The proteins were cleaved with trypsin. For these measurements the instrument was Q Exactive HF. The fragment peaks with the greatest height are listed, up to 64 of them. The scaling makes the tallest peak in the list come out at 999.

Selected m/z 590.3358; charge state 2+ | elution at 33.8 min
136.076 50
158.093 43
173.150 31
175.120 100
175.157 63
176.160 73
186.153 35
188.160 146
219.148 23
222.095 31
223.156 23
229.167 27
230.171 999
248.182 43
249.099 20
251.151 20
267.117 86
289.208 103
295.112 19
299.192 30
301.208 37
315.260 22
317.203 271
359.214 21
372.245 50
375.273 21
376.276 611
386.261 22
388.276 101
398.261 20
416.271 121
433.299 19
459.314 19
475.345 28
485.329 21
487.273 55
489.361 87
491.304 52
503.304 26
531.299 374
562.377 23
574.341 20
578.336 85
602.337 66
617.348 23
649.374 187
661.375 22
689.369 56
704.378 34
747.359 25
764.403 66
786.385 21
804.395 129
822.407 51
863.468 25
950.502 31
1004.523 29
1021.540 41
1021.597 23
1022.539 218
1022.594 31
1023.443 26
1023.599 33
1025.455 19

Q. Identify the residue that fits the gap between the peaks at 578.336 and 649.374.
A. The peaks are 71.038 apart, matching alanine (A) with residue mass 71.037.

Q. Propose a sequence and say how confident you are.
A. [TMT6plex]-SVDASDK[TMT6plex]
How sure: 0.99

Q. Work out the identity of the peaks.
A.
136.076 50 unknown
158.093 43 unknown
173.150 31 unknown
175.120 100 unknown
175.157 63 unknown
176.160 73 unknown
186.153 35 unknown
188.160 146 unknown
219.148 23 unknown
222.095 31 unknown
223.156 23 unknown
229.167 27 unknown
230.171 999 intact tag
248.182 43 unknown
249.099 20 unknown
251.151 20 unknown
267.117 86 unknown
289.208 103 a1
295.112 19 unknown
299.192 30 unknown
301.208 37 unknown
315.260 22 unknown
317.203 271 b1
359.214 21 unknown
372.245 50 unknown
375.273 21 unknown
376.276 611 y1
386.261 22 unknown
388.276 101 a2
398.261 20 b2-18
416.271 121 b2
433.299 19 unknown
459.314 19 unknown
475.345 28 unknown
485.329 21 unknown
487.273 55 unknown
489.361 87 unknown
491.304 52 y2
503.304 26 a3
531.299 374 b3
562.377 23 unknown
574.341 20 a4
578.336 85 y3
602.337 66 b4
617.348 23 unknown
649.374 187 y4
661.375 22 a5
689.369 56 b5
704.378 34 unknown
747.359 25 unknown
764.403 66 y5
786.385 21 b6-18
804.395 129 b6
822.407 51 unknown
863.468 25 y6
950.502 31 unknown
1004.523 29 unknown
1021.540 41 unknown
1021.597 23 unknown
1022.539 218 unknown
1022.594 31 unknown
1023.443 26 unknown
1023.599 33 unknown
1025.455 19 unknown

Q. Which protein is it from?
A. Glycine N-methyltransferase (Gnmt, Q9QXF8), residues 84 to 90.

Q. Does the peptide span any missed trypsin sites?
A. No missed sites.

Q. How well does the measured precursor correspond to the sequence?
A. Calculated m/z 590.3347 implies an error of +1.9 ppm.